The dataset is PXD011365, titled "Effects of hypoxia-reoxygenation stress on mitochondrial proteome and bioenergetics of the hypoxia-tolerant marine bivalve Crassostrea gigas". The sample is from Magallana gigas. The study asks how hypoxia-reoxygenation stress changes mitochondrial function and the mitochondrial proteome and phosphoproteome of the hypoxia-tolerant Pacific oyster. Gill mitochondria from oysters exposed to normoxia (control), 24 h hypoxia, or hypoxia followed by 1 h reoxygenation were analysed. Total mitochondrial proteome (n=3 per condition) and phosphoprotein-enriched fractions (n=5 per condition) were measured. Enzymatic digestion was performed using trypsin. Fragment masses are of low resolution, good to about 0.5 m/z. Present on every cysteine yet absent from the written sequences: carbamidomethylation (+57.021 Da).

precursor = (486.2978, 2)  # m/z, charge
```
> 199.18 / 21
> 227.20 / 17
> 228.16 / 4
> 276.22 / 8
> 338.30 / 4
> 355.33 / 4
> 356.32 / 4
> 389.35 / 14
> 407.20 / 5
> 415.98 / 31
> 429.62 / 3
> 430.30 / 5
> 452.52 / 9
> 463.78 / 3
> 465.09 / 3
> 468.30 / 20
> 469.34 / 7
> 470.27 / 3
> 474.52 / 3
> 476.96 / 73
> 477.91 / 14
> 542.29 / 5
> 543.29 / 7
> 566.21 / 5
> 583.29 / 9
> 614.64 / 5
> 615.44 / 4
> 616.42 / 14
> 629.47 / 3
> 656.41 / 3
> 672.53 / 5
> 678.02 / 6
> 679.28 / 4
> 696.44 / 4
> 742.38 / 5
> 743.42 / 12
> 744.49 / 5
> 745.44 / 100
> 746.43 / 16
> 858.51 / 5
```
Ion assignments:
ion	m/z
y2 +TR	276.22
y3 +I	389.35
y5 +NL	616.42
y6 +E	745.44
y7 +I	858.51
b2 +II	227.20
b3 +E	356.32
b4 +N	470.27
b5 +L	583.29
b6 +I	696.44
b3-H2O	338.30
a2	199.18
prec-H2O^2	476.96
y6+i	746.43
Shortlist:
  IIENLITR [0.99]
Modifications: none
Monoisotopic mass: 970.5811 Da
Error: -0.1 ppm
Share of listed intensity explained: 62%
Order not shown by the fragments: T7-R8